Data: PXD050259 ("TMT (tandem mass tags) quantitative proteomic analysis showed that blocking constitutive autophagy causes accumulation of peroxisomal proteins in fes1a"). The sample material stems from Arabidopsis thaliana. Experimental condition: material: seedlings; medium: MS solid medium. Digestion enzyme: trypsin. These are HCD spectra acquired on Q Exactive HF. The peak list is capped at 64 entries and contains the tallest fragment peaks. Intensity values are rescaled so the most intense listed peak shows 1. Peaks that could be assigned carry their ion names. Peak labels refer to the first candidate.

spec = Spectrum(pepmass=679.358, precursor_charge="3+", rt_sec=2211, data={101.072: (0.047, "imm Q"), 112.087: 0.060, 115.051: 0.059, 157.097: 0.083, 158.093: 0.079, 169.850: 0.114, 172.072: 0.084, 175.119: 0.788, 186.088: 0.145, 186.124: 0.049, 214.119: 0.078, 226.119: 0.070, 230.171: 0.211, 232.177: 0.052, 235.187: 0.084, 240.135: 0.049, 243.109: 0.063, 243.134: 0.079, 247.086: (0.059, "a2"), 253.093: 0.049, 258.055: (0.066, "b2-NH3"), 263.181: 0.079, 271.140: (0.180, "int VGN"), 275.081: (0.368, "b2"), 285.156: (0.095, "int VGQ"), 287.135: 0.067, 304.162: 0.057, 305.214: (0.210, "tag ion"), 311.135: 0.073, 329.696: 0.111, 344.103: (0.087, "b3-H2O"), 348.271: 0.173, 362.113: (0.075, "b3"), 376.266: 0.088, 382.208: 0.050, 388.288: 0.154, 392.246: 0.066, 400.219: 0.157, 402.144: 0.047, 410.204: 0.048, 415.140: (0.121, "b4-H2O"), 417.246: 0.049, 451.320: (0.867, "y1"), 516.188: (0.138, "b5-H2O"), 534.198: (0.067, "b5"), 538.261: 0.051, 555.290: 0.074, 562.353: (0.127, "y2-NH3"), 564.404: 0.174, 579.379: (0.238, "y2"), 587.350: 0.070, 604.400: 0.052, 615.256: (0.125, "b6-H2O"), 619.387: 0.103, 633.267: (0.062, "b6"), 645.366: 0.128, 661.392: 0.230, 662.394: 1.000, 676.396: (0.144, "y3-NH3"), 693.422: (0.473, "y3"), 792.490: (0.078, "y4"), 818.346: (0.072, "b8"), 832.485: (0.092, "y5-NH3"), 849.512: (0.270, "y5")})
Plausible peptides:
- NC(+57.02)SATVGQVGNVGVNQK(+304.21) (confidence 0.99)
Mods: carbamidomethylation on C2 and a TMTpro tag on K17
Calculated monoisotopic mass: 2035.0441 Da
Explained intensity: 43%
Backbone bonds with an ion: 10 of 16
Neutral mass: 2035.052 Da